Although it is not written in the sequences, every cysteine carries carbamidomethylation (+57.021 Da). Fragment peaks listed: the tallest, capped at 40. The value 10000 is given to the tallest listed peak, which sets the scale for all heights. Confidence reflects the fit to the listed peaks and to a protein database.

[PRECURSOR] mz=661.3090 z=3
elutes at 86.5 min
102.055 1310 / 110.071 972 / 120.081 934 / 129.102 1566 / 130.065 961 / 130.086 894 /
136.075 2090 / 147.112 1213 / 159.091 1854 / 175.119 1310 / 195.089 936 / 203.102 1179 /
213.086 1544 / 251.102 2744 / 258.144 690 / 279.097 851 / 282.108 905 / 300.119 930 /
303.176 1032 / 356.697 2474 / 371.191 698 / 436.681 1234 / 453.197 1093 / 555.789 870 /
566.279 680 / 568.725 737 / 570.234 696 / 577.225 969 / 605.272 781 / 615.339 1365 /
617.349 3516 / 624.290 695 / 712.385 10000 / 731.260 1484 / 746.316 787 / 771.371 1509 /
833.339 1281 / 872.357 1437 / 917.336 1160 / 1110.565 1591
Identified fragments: 147.112 y1; 615.339 y5; 712.385 y6; 356.697 y6++; 1110.565 y10; 555.789 y10++; 195.089 b2; 570.234 b5; 872.357 b8; 436.681 b8++; 129.102 y1-H2O; 130.086 y1-NH3; 577.225 b11-H2O++; 213.086 internal-PD; 282.108 internal-PDS-H2O; 300.119 internal-PDS; 453.197 internal-PPEE; 566.279 internal-PPEEL; 102.055 Imm-E; 110.071 Imm-H
Top candidate: GHDLM[+15.9949]SNTPDSVPPEELK
Estimated confidence: 0.90
Modifications: oxidation on M5; Molecular formula: C83H132N22O32S; Precursor mass error: -2.4 ppm; Matched intensity: 55%; Cleavages seen: 6 of 17; From protein: Aspartate--tRNA ligase, mitochondrial (DARS2, Q6PI48); Position in protein: 610-627; Taxon: Homo sapiens; Measured neutral mass: 1980.905 Da; Order not shown by the fragments: G1-H2, D3-M5, S6-T8, P9-V12, P14-L17

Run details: The sample is from Homo sapiens. Digestion was done with trypsin. MS/MS fragmentation: HCD.